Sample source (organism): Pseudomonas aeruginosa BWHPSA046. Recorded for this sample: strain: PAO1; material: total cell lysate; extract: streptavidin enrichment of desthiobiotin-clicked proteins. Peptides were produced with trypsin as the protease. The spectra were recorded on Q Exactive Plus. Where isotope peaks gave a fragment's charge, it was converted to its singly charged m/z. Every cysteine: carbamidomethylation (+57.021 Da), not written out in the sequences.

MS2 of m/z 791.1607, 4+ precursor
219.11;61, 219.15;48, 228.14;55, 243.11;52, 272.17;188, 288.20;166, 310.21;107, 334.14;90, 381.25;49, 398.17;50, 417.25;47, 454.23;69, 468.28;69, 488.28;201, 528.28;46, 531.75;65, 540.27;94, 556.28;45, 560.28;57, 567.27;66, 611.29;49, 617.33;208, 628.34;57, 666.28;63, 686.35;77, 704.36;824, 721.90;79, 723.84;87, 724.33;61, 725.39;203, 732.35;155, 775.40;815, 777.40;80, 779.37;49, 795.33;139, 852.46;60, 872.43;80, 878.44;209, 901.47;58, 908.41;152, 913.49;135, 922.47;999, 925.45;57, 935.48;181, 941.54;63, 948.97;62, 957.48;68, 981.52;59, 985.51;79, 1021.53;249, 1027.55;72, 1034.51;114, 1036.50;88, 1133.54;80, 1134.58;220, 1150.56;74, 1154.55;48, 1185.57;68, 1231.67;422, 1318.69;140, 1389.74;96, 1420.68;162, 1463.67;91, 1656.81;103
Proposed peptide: GDHELNEIK[+43.0058]AANQPLVASPLVFASEAEIR (prob. 0.90)
PTMs: carbamylation on K9 | Chemical formula: C138H221N39O46 | Mass error: -0.5 ppm | Cleavages seen: 16 of 28 | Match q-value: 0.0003
Peak identities:
922.47 y8
704.36 y6
775.40 y7
1231.67 y11
1021.53 y9
878.44 b16-NH3++
617.33 y5
488.28 y4
288.20 y2
732.35 b13++
908.41 b8
795.33 b7
310.21 int(PLV)
1656.81 b15-NH3
1389.74 y13
540.27 b9++
723.84 b13-NH3++
686.35 y6-H2O
1150.56 b10
468.28 int(PLVAS)
567.27 b10-NH3++
531.75 b9-NH3++
666.28 b6
219.11 int(FA)
228.14 int(LN)
243.11 int(NQ)
398.17 b7++
381.25 int(PLVA)
417.25 y3
528.28 int(NEIK[+43.0058])